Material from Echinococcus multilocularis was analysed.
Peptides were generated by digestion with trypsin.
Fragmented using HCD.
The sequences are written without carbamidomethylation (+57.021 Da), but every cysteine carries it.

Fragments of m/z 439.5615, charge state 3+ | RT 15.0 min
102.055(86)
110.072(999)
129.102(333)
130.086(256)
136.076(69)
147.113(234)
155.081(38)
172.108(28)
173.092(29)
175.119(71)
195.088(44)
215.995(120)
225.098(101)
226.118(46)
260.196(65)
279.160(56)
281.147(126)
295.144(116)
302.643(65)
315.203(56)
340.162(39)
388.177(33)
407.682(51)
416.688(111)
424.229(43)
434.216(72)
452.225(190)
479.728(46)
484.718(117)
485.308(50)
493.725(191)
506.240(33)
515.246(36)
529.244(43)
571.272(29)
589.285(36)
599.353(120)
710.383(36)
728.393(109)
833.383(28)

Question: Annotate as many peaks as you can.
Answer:
147.11  y_1
260.20  y_2
485.31  y_5
599.35  y_7
728.39  y_8
225.10  b_2
452.23  b_5
589.29  b_6
295.14  b_6^2+
388.18  b_8^2+
416.69  b_9^2+
493.73  b_11^2+
529.24  b_12^2+
129.10  y_1-H2O
130.09  y_1-NH3
710.38  y_8-H2O
424.23  y_9-H2O^2+
434.22  b_5-H2O
571.27  b_6-H2O
407.68  b_9-H2O^2+
484.72  b_11-H2O^2+
155.08  int GP
195.09  int GH
226.12  int PGA
102.06  E immonium
110.07  H immonium

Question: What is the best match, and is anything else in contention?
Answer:
1. HSGIGHEGGPGALK, 99%

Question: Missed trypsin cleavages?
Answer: Missed cleavages: none.

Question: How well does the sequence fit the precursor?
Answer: The calculated m/z equals 439.5617; accordingly, the error equals -0.5 ppm.